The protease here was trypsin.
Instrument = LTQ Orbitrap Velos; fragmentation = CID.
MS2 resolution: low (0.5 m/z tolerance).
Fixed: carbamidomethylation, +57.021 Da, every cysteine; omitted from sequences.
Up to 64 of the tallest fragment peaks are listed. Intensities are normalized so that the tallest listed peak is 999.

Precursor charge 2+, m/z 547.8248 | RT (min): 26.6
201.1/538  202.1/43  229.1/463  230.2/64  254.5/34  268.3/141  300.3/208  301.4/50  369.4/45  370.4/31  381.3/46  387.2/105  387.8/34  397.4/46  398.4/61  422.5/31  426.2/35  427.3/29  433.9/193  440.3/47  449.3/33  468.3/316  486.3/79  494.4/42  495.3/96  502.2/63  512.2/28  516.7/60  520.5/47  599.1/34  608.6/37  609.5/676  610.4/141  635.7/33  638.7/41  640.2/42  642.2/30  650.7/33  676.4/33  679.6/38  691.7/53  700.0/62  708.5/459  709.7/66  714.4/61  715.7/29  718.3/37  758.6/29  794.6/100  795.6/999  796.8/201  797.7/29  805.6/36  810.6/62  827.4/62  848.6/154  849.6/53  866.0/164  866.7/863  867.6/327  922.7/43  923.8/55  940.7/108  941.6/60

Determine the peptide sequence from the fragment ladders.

From precursor m/z 547.8248 and charge 2+, the neutral mass comes to 1093.635 Da.

For the y series, read from the C-terminus and start from water plus a proton (19.018):
y ion 268.3: +249.3 = an unassigned stretch
y ion 381.3: +113.0 = L/I
y ion 495.3: +114.0 = N
y ion 609.5: +114.2 = N
y ion 708.5: +99.0 = V
y ion 795.6: +87.1 = S
y ion 866.7: +71.1 = A
From: last y ion; to: whole peptide (MH+); difference: 227.9 = a gap that fits D + L/I, or E + V, or M + P, or N + N (order open)

b-ion ladder, read starting at the N-terminus, from a single proton (1.007):
b2 229.1: +228.1 = a gap that fits D + L/I, or E + V, or M + P, or N + N (order open)
b3 300.3: +71.2 = A
b4 387.2: +86.9 = S
b5 486.3: +99.1 = V
b7 714.4: +228.1 = a gap that fits D + L/I, or E + V, or M + P, or N + N (order open)
b8 827.4: +113.0 = L/I
b9 940.7: +113.3 = L/I
Delta mass, final b ion to full peptide (MH+ minus water): 135.9 = an unassigned stretch

Sequence with mass gaps: [228.1 Da]ASVNNLL[135.9 Da]. Mass does not tell L from I, so L stands for either.

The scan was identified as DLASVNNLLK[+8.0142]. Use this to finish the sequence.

Gap 228.1 -> DL (228.111)
Gap 135.9 -> K[+8.0142] (136.109)
Total: 1093.622 Da calculated, 1093.635 Da from the precursor.

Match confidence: confident, 99%
Labelled peaks:
268.3: y2
381.3: y3
495.3: y4
609.5: y5
708.5: y6
795.6: y7
866.7: y8
433.9: y8(2+)
229.1: b2
300.3: b3
387.2: b4
486.3: b5
714.4: b7
827.4: b8
940.7: b9
848.6: y8-H2O
369.4: b4-H2O
468.3: b5-H2O
810.6: b8-NH3
201.1: a2
610.4: y5 M+1
709.7: y6 M+1
796.8: y7 M+1
867.6: y8 M+1
941.6: b9 M+1